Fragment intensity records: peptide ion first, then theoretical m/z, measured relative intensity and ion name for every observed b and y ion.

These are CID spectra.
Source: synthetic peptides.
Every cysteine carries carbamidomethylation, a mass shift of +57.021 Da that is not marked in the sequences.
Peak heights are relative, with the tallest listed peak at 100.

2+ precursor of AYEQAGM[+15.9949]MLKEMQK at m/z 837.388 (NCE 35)
<peaks>
235.11/4 "b(2)"
275.17/17 "y(2)"
364.15/14 "b(3)"
406.21/47 "y(3)"
454.24/4 "y(7)(2+)"
492.21/11 "b(4)"
535.25/76 "y(4)"
556.27/10 "y(9)(2+)"
563.25/37 "b(5)"
570.26/9 "b(10)(2+)"
591.79/13 "y(10)(2+)"
620.27/23 "b(6)"
634.79/30 "b(11)(2+)"
655.82/91 "y(11)(2+)"
663.35/82 "y(5)"
700.31/24 "b(12)(2+)"
720.34/100 "y(12)(2+)"
764.34/27 "b(13)(2+)"
767.30/13 "b(7)"
776.43/54 "y(6)"
801.87/40 "y(13)(2+)"
898.34/32 "b(8)"
907.47/38 "y(7)"
1011.43/44 "b(9)"
1054.51/13 "y(8)"
1111.53/97 "y(9)"
1139.52/19 "b(10)"
1182.57/58 "y(10)"
1268.56/53 "b(11)"
1310.63/11 "y(11)"
1399.61/62 "b(12)"
1439.67/8 "y(12)"
1527.66/22 "b(13)"
</peaks>

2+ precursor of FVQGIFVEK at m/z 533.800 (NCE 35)
<peaks>
247.14/33 "b(2)"
276.16/5 "y(2)"
318.19/1 "y(5)(2+)"
375.20/27 "b(3)"
375.22/27 "y(3)"
410.73/30 "y(7)(2+)"
432.22/3 "b(4)"
460.27/5 "y(8)(2+)"
522.29/17 "y(4)"
545.31/4 "b(5)"
635.38/6 "y(5)"
692.38/63 "b(6)"
692.40/63 "y(6)"
791.45/2 "b(7)"
820.46/100 "y(7)"
919.52/2 "y(8)"
920.49/4 "b(8)"
</peaks>

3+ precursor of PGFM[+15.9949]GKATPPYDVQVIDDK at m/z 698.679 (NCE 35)
<peaks>
262.14/18 "y(2)"
295.16/1 "y(5)(2+)"
302.15/2 "b(3)"
353.17/1 "b(7)(2+)"
359.19/2 "y(6)(2+)"
377.17/8 "y(3)"
408.73/1 "y(7)(2+)"
449.19/6 "b(4)"
452.22/8 "b(9)(2+)"
466.24/1 "y(8)(2+)"
490.25/9 "y(4)"
500.75/3 "b(10)(2+)"
506.21/2 "b(5)"
582.28/5 "b(11)(2+)"
589.32/10 "y(5)"
596.30/6 "y(10)(2+)"
634.30/9 "b(6)"
639.79/20 "b(12)(2+)"
644.82/100 "y(11)(2+)"
689.33/17 "b(13)(2+)"
705.34/2 "b(7)"
717.38/9 "y(6)"
753.36/6 "b(14)(2+)"
794.91/6 "y(14)(2+)"
802.89/3 "b(15)(2+)"
806.39/55 "b(8)"
816.45/14 "y(7)"
823.43/5 "y(15)(2+)"
859.43/4 "b(16)(2+)"
896.94/7 "y(16)(2+)"
903.44/2 "b(9)"
916.95/30 "b(17)(2+)"
931.47/15 "y(8)"
970.48/6 "y(17)(2+)"
974.46/10 "b(18)(2+)"
998.99/11 "y(18)(2+)"
1000.49/3 "b(10)"
1094.54/10 "y(9)"
1163.56/1 "b(11)"
1191.59/21 "y(10)"
1278.58/1 "b(12)"
1288.64/8 "y(11)"
1377.65/1 "b(13)"
1389.69/1 "y(12)"
1460.73/1 "y(13)"
1505.71/1 "b(14)"
</peaks>

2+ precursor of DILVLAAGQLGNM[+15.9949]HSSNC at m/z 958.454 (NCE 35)
<peaks>
293.09/3 "y(2)"
342.20/9 "b(3)"
441.27/16 "b(4)"
467.16/10 "y(4)"
554.35/13 "b(5)"
604.21/12 "y(5)"
625.39/25 "b(6)"
646.26/1 "y(12)(2+)"
696.43/51 "b(7)"
725.38/1 "b(14)(2+)"
738.32/11 "y(14)(2+)"
751.25/10 "y(6)"
753.45/20 "b(8)"
844.40/11 "y(16)(2+)"
865.29/29 "y(7)"
869.43/32 "b(17)(2+)"
881.51/32 "b(9)"
900.94/9 "y(17)(2+)"
922.31/100 "y(8)"
994.59/72 "b(10)"
1035.40/35 "y(9)"
1051.61/35 "b(11)"
1163.46/7 "y(10)"
1165.66/6 "b(12)"
1220.48/62 "y(11)"
1291.52/26 "y(12)"
1312.69/9 "b(13)"
1362.55/24 "y(13)"
1449.75/9 "b(14)"
1475.64/18 "y(14)"
1536.78/3 "b(15)"
1623.82/10 "b(16)"
1687.79/2 "y(16)"
1737.86/2 "b(17)"
</peaks>

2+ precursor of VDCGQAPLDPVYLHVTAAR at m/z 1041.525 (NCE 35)
<peaks>
317.19/1 "y(3)"
375.13/1 "b(3)"
418.24/5 "y(4)"
432.15/1 "b(4)"
515.30/2 "y(9)(2+)"
517.31/4 "y(5)"
560.21/5 "b(5)"
563.82/1 "y(10)(2+)"
621.34/1 "y(11)(2+)"
631.25/18 "b(6)"
654.37/12 "y(6)"
726.40/4 "y(13)(2+)"
728.30/1 "b(7)"
761.92/4 "y(14)(2+)"
767.45/8 "y(7)"
783.37/1 "b(14)(2+)"
825.95/1 "y(15)(2+)"
832.91/1 "b(15)(2+)"
841.39/4 "b(8)"
854.46/2 "y(16)(2+)"
883.43/1 "b(16)(2+)"
918.95/1 "b(17)(2+)"
930.52/12 "y(8)"
934.48/25 "y(17)(2+)"
954.47/1 "b(18)(2+)"
956.41/21 "b(9)"
991.99/2 "y(18)(2+)"
1029.58/1 "y(9)"
1053.47/3 "b(10)"
1126.64/100 "y(10)"
1152.54/3 "b(11)"
1241.66/13 "y(11)"
1315.60/2 "b(12)"
1354.75/2 "y(12)"
1428.68/3 "b(13)"
1451.80/57 "y(13)"
1522.84/10 "y(14)"
1565.74/2 "b(14)"
1650.90/1 "y(15)"
1664.81/5 "b(15)"
1707.92/1 "y(16)"
1765.86/1 "b(16)"
1836.89/1 "b(17)"
1907.93/2 "b(18)"
1982.98/1 "y(18)"
</peaks>